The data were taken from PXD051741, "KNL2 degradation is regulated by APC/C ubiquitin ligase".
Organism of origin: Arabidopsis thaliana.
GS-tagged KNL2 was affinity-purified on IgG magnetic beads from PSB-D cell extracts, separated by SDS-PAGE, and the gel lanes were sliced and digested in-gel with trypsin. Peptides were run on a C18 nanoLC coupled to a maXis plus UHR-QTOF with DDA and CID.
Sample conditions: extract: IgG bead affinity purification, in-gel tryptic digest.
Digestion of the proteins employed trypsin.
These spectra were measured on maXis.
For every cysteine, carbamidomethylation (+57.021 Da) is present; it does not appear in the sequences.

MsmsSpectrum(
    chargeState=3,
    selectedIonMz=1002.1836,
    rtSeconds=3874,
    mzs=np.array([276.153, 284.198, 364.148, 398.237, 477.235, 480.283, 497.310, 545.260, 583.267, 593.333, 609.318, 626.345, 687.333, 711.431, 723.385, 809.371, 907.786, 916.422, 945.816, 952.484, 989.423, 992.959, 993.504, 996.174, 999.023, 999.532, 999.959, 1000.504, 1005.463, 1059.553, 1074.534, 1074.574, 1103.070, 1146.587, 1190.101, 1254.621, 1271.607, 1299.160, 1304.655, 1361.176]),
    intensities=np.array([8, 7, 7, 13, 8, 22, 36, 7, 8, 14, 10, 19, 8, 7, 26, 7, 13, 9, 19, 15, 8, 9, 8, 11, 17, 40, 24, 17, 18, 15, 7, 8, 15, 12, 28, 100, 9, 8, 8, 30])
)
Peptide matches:
- GLINVESSSTIESELPENFIVDIQDKK (0.90)
Modified residues: none
Chemical formula: C131H214N32O48
Monoisotopic mass: 3003.5288 Da
Precursor error: +0.0 ppm
Bond coverage: 9 of 26
Observed mass: 3003.529 Da
Residues whose order the peaks leave open: G1-I3, T10-I11, E12-L15, P16-K27
Assigned peaks: y12(2+) at 723.385, y16(2+) at 952.484, y18(2+) at 1059.553, y19(2+) at 1103.070, y20(2+) at 1146.587, y21(2+) at 1190.101, y22(2+) at 1254.621, y24(2+) at 1361.176, y24(3+) at 907.786, b3 at 284.198, b4 at 398.237, b5 at 497.310, b6 at 626.345, y17-17(2+) at 1000.504, b5-17 at 480.283, b6-17 at 609.318, parent-18(3+) at 996.174